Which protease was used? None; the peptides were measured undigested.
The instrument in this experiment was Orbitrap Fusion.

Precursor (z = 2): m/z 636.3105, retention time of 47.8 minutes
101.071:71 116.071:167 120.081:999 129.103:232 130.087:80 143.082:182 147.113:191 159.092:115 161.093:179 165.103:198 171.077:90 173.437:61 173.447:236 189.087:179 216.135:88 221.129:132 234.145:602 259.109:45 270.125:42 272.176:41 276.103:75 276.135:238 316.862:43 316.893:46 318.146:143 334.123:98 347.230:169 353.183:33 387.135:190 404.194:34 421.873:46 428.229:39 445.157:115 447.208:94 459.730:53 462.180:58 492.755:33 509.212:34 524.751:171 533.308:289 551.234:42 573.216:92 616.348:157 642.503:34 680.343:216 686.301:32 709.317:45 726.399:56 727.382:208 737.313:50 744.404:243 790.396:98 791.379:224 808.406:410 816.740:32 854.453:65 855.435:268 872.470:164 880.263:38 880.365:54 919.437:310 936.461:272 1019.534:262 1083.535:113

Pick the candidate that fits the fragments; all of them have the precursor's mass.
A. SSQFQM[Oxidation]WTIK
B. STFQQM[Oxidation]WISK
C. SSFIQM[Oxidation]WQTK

(B)
Series b and y, matched ions: 1 for A, 9 for B and 1 for C.

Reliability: near certain
Labelled peaks:
ion	m/z
y1	147.113
y2	234.145
y3	347.230
y4	533.308
y5	680.343
y6	808.406
y7	936.461
y8	1083.535
b2	189.087
y1-H2O	129.103
y1-NH3	130.087
y2-H2O	216.135
y5-CH4SO	616.348
y6-CH4SO	744.404
y6-H2O	790.396
y6-NH3	791.379
y7-CH4SO	872.470
y7-NH3	919.437
y7-H2O++	459.730
y8-CH4SO	1019.534
b2-H2O	171.077
b3-H2O	318.146
a2	161.093
int(QM[Oxidation])	276.103
int(FQ)	276.135
int(M[Oxidation]W)	334.123
int(FQQ)	404.194
int(M[Oxidation]WI)	447.208
int(QM[Oxidation]W)	462.180
int(FQQM[Oxidation])	551.234
immonium Q	101.071
immonium F	120.081
immonium W	159.092